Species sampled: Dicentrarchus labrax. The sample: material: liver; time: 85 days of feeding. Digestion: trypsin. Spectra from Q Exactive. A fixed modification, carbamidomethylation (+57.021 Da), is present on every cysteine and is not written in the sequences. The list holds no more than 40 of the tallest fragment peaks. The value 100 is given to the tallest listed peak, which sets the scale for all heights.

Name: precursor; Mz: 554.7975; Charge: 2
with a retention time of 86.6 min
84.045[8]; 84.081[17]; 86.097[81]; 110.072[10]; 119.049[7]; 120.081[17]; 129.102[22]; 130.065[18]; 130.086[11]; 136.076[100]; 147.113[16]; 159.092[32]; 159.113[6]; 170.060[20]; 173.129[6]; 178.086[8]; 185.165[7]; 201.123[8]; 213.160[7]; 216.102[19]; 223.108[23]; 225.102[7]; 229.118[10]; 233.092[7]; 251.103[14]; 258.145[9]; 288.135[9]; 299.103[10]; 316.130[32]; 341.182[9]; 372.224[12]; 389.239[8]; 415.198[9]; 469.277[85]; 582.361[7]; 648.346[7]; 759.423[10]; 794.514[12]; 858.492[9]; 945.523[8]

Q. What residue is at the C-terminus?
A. Lysine, i.e. K.

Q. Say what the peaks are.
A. 147.113: y1; 389.239: y3; 759.423: y6; 858.492: y7; 945.523: y8; 251.103: b2; 129.102: y1-18; 130.086: y1-17; 258.145: y2-18; 233.092: b2-18; 223.108: a2; 201.123: int VE-28; 229.118: int VE; 84.045: immonium E-18; 84.081: immonium K-17; 86.097: immonium L/I; 136.076: immonium Y

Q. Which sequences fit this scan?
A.
1. YSVEQLLEK, confident, 99%

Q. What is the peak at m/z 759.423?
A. Ion: y6. m/z: 759.423. Corresponds to the last 6 residues (EQLLEK), charge 1+.